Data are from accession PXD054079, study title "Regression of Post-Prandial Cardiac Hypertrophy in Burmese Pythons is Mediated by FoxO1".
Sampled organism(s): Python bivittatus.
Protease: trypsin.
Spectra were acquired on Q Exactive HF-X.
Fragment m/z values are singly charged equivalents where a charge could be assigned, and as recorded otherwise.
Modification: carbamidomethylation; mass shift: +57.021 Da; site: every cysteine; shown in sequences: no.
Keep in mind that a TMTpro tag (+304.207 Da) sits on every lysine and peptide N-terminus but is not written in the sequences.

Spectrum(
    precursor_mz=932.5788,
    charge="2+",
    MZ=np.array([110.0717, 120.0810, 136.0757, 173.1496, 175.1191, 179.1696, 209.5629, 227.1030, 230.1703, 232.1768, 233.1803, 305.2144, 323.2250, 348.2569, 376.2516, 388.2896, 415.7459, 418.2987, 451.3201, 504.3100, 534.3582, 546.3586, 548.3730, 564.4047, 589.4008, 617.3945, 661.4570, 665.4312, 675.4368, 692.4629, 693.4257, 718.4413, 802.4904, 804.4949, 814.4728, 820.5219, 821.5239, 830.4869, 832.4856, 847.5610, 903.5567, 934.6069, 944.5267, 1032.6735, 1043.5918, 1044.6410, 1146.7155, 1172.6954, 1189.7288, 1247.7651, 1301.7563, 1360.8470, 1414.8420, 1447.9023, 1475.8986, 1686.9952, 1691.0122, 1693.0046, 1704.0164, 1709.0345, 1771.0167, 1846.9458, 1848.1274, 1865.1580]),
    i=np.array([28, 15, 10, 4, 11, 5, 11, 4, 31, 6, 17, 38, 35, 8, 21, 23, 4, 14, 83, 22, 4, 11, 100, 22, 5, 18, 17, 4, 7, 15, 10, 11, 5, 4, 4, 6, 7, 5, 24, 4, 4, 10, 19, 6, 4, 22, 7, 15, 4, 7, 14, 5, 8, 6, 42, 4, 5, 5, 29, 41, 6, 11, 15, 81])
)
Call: AQLTNVLQQIK
Match confidence: secure, 99%
Modifications: only the fixed ones | Formula: C71[13C]14H148N18[15N]4O23 | Error: -0.4 ppm | Cleavages seen: 9 of 10 | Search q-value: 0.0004 | Protein match: RING finger protein 214 (RNF214, A0A9F2REE9) | Location: 479-489
Fragment matches: 451.3201 y1; 564.4047 y2; 692.4629 y3; 820.5219 y4; 1032.6735 y6; 1146.7155 y7; 1247.7651 y8; 1360.8470 y9; 376.2516 b1; 504.3100 b2; 617.3945 b3; 718.4413 b4; 832.4856 b5; 1044.6410 b7; 1172.6954 b8; 675.4368 y3-17; 814.4728 b5-18; 348.2569 a1; 589.4008 a3; 804.4949 a5; 305.2144 tag ion